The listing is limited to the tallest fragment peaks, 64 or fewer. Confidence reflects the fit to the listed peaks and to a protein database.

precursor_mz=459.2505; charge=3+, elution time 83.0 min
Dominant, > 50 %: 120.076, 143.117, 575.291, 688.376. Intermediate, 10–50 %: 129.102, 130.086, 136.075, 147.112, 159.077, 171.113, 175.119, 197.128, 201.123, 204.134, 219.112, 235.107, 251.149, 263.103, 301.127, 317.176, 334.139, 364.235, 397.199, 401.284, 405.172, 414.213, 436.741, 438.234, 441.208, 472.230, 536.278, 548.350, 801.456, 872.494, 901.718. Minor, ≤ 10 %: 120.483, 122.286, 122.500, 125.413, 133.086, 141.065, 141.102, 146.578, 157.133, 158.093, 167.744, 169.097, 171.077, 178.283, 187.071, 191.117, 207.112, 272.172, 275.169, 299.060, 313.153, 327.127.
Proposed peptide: GIADFAIIHYAGK, 99%
Modifications: none | Chemical formula: C65H98N16O17 | Monoisotopic mass: 1374.7296 Da | Error: +0.1 ppm | Share of listed intensity explained: 62% | Bond coverage: 9 of 12 | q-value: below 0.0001 | Source protein: Myosin motor domain-containing protein (g.35009, A0A1B6F7J6) | Measured neutral mass: 1374.730 Da | Residues whose order the peaks leave open: G1-I2, A3-F5
Fragment matches: 147.112 -> y1+; 204.134 -> y2+; 275.169 -> y3+; 438.234 -> y4+; 872.494 -> y8+; 171.113 -> b2+; 575.291 -> b6+; 688.376 -> b7+; 801.456 -> b8+; 129.102 -> y1-H2O+; 130.086 -> y1-NH3+; 143.117 -> a2+; 159.077 -> AD-CO internal; 187.071 -> AD internal; 191.117 -> FA-CO internal; 207.112 -> YA-CO internal; 219.112 -> FA internal; 235.107 -> YA internal; 251.149 -> IH internal; 263.103 -> DF internal; 301.127 -> HY internal; 334.139 -> ADF internal; 364.235 -> IIH internal; 414.213 -> IHY internal; 136.075 -> imm(Y)

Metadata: Sample conditions: organism: Cuerna striata; material: spermatostyles (pooled from several males); extract: SDS-PAGE gel slice, in-gel tryptic digest; fraction: gel slice 2. Digest: trypsin. What were the spectra measured on? Orbitrap Fusion Lumos.